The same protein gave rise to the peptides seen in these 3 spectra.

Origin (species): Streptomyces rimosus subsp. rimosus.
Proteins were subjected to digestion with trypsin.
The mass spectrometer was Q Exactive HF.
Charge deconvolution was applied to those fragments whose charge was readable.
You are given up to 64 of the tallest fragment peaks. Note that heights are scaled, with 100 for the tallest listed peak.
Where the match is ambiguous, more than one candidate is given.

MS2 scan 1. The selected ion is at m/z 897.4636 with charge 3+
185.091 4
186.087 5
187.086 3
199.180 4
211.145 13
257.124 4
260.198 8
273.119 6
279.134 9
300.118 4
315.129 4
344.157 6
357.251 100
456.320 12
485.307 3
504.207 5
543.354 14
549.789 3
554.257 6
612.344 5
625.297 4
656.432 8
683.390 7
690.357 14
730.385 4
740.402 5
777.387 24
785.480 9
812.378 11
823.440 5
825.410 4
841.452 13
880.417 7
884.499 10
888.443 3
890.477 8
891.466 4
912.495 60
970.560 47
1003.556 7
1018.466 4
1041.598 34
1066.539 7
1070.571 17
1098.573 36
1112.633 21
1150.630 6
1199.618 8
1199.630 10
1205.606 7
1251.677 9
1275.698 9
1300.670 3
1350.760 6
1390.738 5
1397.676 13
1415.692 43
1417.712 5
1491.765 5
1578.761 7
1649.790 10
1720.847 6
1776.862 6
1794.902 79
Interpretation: LRVENAGTAWTTDYAAGQEISVPLK
Certainty: 99%
Explained peaks: 186.09 (internal NA) | 211.15 (internal PL) | 257.12 (internal AGQ) | 260.20 (y2) | 315.13 (internal ENA) | 344.16 (internal NAGT) | 357.25 (y3) | 456.32 (y4) | 504.21 (internal WTTD) | 543.35 (y5) | 549.79 (b10++) | 612.34 (b5) | 656.43 (y6) | 683.39 (b6) | 740.40 (b7) | 785.48 (y7) | 823.44 (b8-H2O) | 825.41 (b15++) | 841.45 (b8) | 880.42 (b17-H2O++) | 884.50 (a9) | 891.47 (precursor-H2O+++) | 912.50 (b9) | 970.56 (y9) | 1041.60 (y10) | 1070.57 (a10) | 1098.57 (b10) | 1112.63 (y11) | 1199.62 (b11) | 1275.70 (y12) | 1300.67 (b12) | 1390.74 (y13) | 1397.68 (b13-H2O) | 1415.69 (b13) | 1491.77 (y14) | 1578.76 (b14) | 1649.79 (b15) | 1720.85 (b16)

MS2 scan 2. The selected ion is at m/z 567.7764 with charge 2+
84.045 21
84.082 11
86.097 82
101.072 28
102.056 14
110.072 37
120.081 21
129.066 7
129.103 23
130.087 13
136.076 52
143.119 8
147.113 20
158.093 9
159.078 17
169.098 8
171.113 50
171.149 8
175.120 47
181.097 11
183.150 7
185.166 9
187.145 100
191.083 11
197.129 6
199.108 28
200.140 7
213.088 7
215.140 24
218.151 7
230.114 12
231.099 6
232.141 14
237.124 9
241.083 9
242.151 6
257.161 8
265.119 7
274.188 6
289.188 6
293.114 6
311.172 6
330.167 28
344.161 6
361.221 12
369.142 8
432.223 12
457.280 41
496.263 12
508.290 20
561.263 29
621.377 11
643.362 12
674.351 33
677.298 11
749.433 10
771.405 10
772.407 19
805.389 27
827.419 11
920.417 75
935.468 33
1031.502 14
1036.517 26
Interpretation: TLDMLEAEGR
Certainty: 99%
Explained peaks: 84.05 (immonium E-H2O) | 86.10 (immonium L/I) | 102.06 (immonium E) | 158.09 (y1-NH3) | 175.12 (y1) | 187.15 (a2) | 197.13 (b2-H2O) | 215.14 (b2) | 232.14 (y2) | 330.17 (b3) | 344.16 (y3-NH3) | 432.22 (y4) | 561.26 (y5) | 674.35 (y6) | 805.39 (y7) | 920.42 (y8)

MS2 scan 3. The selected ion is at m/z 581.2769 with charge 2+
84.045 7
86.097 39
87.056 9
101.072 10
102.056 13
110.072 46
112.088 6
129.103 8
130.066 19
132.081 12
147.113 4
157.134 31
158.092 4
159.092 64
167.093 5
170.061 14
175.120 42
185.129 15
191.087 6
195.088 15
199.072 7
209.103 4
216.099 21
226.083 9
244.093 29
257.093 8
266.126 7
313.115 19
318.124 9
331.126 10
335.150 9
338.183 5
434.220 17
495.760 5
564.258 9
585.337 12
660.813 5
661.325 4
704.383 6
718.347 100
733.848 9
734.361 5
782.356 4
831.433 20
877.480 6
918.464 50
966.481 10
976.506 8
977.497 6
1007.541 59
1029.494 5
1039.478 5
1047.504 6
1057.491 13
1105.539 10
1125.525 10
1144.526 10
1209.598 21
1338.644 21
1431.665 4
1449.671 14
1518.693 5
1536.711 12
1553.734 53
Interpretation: NESLHFVC(cam)R
Certainty: 99%
Explained peaks: 84.05 (immonium E-H2O) | 86.10 (immonium L/I) | 87.06 (a1) | 102.06 (immonium E) | 110.07 (immonium H) | 112.09 (immonium R-NH3) | 158.09 (y1-NH3) | 175.12 (y1) | 216.10 (a2) | 226.08 (b2-H2O) | 244.09 (b2) | 313.12 (b3-H2O) | 318.12 (y2-NH3) | 331.13 (b3) | 335.15 (y2) | 338.18 (internal SLH) | 434.22 (y3) | 564.26 (y4-NH3) | 718.35 (y5) | 831.43 (y6) | 918.46 (y7) | 1029.49 (y8-H2O) | 1047.50 (y8)

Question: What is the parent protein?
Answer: Phosphoribosylformylglycinamidine synthase subunit PurQ (purQ, A0ABY3Z311).

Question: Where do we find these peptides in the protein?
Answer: NESLHFVCR (106-114), LRVENAGTAWTTDYAAGQEISVPLK (118-142), TLDMLEAEGR (154-163).

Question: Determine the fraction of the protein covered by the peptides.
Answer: The protein has 234 residues and they cover 44 of them (19%).